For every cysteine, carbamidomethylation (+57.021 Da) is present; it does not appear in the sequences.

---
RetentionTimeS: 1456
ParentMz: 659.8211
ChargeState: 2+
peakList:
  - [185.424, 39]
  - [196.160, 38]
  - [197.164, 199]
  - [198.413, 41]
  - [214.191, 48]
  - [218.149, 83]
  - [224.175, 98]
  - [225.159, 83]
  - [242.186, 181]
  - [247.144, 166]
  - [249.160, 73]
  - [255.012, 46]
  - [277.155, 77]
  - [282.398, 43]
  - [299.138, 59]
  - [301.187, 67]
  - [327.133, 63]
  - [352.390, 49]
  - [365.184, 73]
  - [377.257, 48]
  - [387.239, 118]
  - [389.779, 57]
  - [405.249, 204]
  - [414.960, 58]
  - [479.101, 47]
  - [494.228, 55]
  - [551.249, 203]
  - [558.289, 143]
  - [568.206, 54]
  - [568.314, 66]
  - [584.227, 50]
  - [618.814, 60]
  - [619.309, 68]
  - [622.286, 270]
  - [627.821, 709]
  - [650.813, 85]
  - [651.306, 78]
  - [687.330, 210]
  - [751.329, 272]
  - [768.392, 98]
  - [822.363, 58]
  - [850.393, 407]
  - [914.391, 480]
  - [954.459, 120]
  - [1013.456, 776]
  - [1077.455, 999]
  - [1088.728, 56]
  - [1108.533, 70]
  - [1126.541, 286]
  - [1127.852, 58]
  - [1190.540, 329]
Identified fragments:
- 218.15: y2 +AK
- 365.18: y3 +M(+15.99)
- 494.23: y4 +E
- 551.25: y5 +G
- 622.29: y6 +A
- 751.33: y7 +E
- 914.39: y8 +Y
- 1077.46: y9 +Y
- 1190.54: y10 +L
- 242.19: b2 +KL
- 405.25: b3 +Y
- 568.31: b4 +Y
- 768.39: b6 +EA
- 954.46: b8 +GE
- 301.19: y3-CH4SO
- 558.29: y6-CH4SO
- 687.33: y7-CH4SO
- 850.39: y8-CH4SO
- 1013.46: y9-CH4SO
- 1126.54: y10-CH4SO
- 224.18: b2-H2O
- 225.16: b2-NH3
- 387.24: b3-H2O
- 1108.53: b10-CH4SO
- 214.19: a2
- 377.26: a3
- 627.82: parent-CH4SO++
- 650.81: parent-H2O++
- 651.31: parent-NH3++
- 249.16: internal-LY-CO
- 277.16: internal-LY
- 299.14: internal-YY-CO
- 327.13: internal-YY
Shortlist:
* KLYYEAGEM(+15.99)AK | very high
Formula: C59H91N13O19S
Mass error: +0.1 ppm
Backbone bonds with an ion: 9 of 10
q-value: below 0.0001
Species: Chaetomium thermophilum

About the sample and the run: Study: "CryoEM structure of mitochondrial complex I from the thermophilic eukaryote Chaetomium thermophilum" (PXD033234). Sample from Thermochaetoides thermophila. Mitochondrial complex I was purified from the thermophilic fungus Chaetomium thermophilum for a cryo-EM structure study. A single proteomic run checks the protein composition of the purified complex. Purified complex I reduced with TCEP, alkylated with IAA, digested on S-Trap, C18 desalted; nanoLC on 50 cm C18 column, 45 min gradient, Orbitrap Fusion Lumos data-dependent HCD. The sample: material: purified mitochondrial complex I. Digested with trypsin. Which instrument and fragmentation? Orbitrap Fusion Lumos and HCD.